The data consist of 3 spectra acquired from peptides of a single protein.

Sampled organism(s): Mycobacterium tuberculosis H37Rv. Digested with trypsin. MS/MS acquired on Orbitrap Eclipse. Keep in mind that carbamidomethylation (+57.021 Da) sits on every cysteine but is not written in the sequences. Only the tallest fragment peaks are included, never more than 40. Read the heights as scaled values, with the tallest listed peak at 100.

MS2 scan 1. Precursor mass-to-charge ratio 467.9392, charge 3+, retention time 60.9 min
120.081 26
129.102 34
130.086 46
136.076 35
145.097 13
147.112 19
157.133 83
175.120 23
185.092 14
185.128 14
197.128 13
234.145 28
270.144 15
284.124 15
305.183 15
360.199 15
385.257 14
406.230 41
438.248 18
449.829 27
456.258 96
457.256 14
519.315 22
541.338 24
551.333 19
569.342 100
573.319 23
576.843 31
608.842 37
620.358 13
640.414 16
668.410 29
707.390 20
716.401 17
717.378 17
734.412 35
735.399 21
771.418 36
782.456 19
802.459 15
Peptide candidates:
#1 VRAEIVNTLTASK | near certain, 99%
Peak labels:
120.081 26 b2-NH3++
129.102 34 y1-H2O+
130.086 46 y1-NH3+
136.076 35 none
145.097 13 none
147.112 19 y1+
157.133 83 none
175.120 23 none
185.092 14 none
185.128 14 none
197.128 13 none
234.145 28 y2+
270.144 15 none
284.124 15 none
305.183 15 y3+
360.199 15 none
385.257 14 none
406.230 41 y4+
438.248 18 b4-H2O+
449.829 27 none
456.258 96 b4+
457.256 14 none
519.315 22 y5+
541.338 24 none
551.333 19 b5-H2O+
569.342 100 b5+
573.319 23 none
576.843 31 none
608.842 37 none
620.358 13 y6+
640.414 16 a6+
668.410 29 b6+
707.390 20 none
716.401 17 y7-H2O+
717.378 17 y7-NH3+
734.412 35 y7+
735.399 21 none
771.418 36 none
782.456 19 b7+
802.459 15 none

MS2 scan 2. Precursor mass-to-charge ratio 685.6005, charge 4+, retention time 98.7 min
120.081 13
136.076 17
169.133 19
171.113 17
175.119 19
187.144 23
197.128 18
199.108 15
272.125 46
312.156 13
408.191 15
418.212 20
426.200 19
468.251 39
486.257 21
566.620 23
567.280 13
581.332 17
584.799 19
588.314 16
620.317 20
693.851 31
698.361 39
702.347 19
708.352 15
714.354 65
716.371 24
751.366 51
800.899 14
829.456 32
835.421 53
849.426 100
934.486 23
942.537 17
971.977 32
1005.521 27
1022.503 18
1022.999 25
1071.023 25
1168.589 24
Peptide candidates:
#1 GDVITLPTGSTPVDFAYAVHTEVGHR | near certain, 99%
Peak labels:
120.081 13 imm. F
136.076 17 imm. Y
169.133 19 PV-CO internal
171.113 17 AV internal
175.119 19 y1+
187.144 23 none
197.128 18 PV internal
199.108 15 PT internal
272.125 46 b3+
312.156 13 PVD internal
408.191 15 none
418.212 20 y7++
426.200 19 none
468.251 39 b5-H2O+
486.257 21 b5+
566.620 23 y15+++
567.280 13 none
581.332 17 b6-H2O+
584.799 19 y10++
588.314 16 none
620.317 20 y11++
693.851 31 y12++
698.361 39 y6+
702.347 19 none
708.352 15 none
714.354 65 y20+++
716.371 24 none
751.366 51 y13++
800.899 14 y14++
829.456 32 none
835.421 53 y7+
849.426 100 y15++
934.486 23 y8+
942.537 17 none
971.977 32 y18++
1005.521 27 y9+
1022.503 18 y19++
1022.999 25 y19++ isotope
1071.023 25 y20++
1168.589 24 y10+

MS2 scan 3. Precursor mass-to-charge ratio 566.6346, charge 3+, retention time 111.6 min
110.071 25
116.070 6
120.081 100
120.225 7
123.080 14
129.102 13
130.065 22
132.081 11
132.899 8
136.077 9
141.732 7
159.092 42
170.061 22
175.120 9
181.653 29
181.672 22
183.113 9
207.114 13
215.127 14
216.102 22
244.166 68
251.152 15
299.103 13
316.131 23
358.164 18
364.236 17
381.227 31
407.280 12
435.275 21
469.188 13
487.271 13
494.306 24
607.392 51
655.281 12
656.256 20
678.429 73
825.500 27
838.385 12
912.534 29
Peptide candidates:
#1 WELEDLSFAILHPK | near certain, 99%
Peak labels:
110.071 25 imm. H
116.070 6 none
120.081 100 imm. F
120.225 7 none
123.080 14 none
129.102 13 y1-H2O+
130.065 22 none
132.081 11 none
132.899 8 none
136.077 9 none
141.732 7 none
159.092 42 imm. W
170.061 22 none
175.120 9 none
181.653 29 none
181.672 22 none
183.113 9 none
207.114 13 none
215.127 14 none
216.102 22 none
244.166 68 y2+
251.152 15 LH internal
299.103 13 none
316.131 23 b2+
358.164 18 LED internal
364.236 17 ILH internal
381.227 31 y3+
407.280 12 none
435.275 21 AILH internal
469.188 13 none
487.271 13 none
494.306 24 y4+
607.392 51 y5+
655.281 12 b5-H2O+
656.256 20 none
678.429 73 y6+
825.500 27 y7+
838.385 12 none
912.534 29 y8+

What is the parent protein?
Bifunctional (p)ppGpp synthase/hydrolase RelA (relA, P9WHG9).

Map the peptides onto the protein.
WELEDLSFAILHPK (186-199), VRAEIVNTLTASK (222-234), GDVITLPTGSTPVDFAYAVHTEVGHR (407-432).

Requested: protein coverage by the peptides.
Sequence coverage is 7% (53 of 738 residues).